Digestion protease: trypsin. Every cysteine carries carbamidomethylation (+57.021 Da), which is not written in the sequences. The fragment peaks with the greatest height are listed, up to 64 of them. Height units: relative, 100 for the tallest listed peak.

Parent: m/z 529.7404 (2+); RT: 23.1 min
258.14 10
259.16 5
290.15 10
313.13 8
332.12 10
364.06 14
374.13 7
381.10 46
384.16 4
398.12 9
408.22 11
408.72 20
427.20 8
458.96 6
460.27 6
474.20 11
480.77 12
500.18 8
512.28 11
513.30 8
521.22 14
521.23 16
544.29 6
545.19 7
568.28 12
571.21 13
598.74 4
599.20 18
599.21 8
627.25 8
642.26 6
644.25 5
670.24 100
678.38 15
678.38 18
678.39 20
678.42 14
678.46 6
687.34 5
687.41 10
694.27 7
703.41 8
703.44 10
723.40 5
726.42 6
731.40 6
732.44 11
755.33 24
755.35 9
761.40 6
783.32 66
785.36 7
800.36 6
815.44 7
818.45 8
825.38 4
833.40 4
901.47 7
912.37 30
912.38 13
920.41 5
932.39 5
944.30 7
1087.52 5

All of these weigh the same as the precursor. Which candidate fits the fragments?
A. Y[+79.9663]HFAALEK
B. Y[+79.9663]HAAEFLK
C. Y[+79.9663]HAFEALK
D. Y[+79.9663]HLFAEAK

Option A: Y[+79.9663]HFAALEK.

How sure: high
Identified fragments: 460.27 y4, 678.38 y6, 815.44 y7, 408.22 y7^2, 381.10 b2, 599.20 b4, 670.24 b5, 783.32 b6, 912.37 b7, 258.14 y2-18, 513.30 y5-18, 755.33 a6, 521.22 precursor-17^2